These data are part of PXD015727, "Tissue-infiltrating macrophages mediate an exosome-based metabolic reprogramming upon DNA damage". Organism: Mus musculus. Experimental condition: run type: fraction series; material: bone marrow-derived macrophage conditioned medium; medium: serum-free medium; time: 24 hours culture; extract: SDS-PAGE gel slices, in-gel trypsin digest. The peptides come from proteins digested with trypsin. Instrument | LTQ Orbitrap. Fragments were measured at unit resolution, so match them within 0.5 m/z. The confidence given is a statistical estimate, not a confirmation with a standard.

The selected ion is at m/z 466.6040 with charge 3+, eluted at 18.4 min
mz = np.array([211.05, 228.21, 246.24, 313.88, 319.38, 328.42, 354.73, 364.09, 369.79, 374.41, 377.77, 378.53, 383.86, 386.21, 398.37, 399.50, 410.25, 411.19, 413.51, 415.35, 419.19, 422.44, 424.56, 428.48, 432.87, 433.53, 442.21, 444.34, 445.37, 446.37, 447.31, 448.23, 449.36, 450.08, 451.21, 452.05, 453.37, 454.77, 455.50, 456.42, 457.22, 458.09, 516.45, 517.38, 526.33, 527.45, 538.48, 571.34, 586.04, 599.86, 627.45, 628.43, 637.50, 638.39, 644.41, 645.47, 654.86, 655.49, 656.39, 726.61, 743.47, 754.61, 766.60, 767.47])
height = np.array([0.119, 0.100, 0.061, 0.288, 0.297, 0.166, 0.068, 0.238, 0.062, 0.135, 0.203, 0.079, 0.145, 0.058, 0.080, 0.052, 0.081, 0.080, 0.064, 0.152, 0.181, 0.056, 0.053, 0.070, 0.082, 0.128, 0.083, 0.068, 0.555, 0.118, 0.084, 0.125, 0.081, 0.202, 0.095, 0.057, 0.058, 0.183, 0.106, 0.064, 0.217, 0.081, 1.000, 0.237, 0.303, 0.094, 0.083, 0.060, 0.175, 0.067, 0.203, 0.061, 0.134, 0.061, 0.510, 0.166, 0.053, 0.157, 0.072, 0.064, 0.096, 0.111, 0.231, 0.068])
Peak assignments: 516.45 [y5], 445.37 [y4], 644.41 [y6], 526.33 [b5], 517.38 [y5 13C], 377.77 [b7(2+)], 586.04 [y11(2+)], 645.47 [y6 13C], 328.42 [b6(2+)], 655.49 [b6], 374.41 [y3], 637.50 [b6-H2O], 446.37 [y4 13C], 754.61 [b7], 228.21 [b2], 743.47 [y7], 527.45 [b5 13C], 398.37 [b4], 656.39 [b6 13C], 638.39 [b6-H2O 13C], 246.24 [y2]
Peptide: ARLGKEVQAAQAR
ID confidence: very high
Elemental formula: C58H104N22O18
Monoisotopic mass: 1396.7899 Da
Backbone bonds with an ion: 9 of 12
Source protein: Apolipoprotein E (Apoe, P08226)
Residues: 101-113
Species: Mus musculus
Neutral mass: 1396.790 Da
Order not fixed by the main ion series: A1-R2, L3-G4, A12-R13